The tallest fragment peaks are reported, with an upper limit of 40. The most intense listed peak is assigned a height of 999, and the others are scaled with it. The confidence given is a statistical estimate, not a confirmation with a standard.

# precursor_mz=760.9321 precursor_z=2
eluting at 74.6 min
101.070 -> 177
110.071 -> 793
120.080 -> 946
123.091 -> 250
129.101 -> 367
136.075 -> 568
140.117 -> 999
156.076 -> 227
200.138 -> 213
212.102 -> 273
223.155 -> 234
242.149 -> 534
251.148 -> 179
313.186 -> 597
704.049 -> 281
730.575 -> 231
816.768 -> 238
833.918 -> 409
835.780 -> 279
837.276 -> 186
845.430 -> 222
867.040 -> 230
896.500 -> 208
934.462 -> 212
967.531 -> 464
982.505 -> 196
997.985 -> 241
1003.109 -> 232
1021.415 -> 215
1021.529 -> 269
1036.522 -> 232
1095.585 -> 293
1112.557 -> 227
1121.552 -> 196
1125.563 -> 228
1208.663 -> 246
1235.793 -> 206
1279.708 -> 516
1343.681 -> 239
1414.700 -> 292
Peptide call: LQALQATWNIILH (high)
Formula: C71H113N19O18
Theoretical neutral mass: 1519.8511 Da
Share of listed intensity explained: 32%
Bonds covered: 6 of 12
Protein: Leucyl-cystinyl aminopeptidase (LNPEP, A0A3Q1MG97)
Protein's organism: Bos taurus
Stretches of unproven order: L1-Q2, T7-L12
Fragment ions: 101.070 [immonium Q] | 110.071 [immonium H] | 156.076 [y1] | 242.149 [b2] | 251.148 [y2-H2O] | 313.186 [b3] | 896.500 [y7] | 967.531 [y8] | 1095.585 [y9] | 1208.663 [y10] | 1279.708 [y11]

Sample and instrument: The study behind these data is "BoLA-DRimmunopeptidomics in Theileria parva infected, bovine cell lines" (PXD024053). The sample comes from Bos taurus. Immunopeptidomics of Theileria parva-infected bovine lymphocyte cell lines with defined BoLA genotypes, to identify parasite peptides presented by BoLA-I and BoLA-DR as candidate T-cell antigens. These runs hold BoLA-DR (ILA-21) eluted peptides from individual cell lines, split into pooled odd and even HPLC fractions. No protease digestion was performed before the peptides were measured.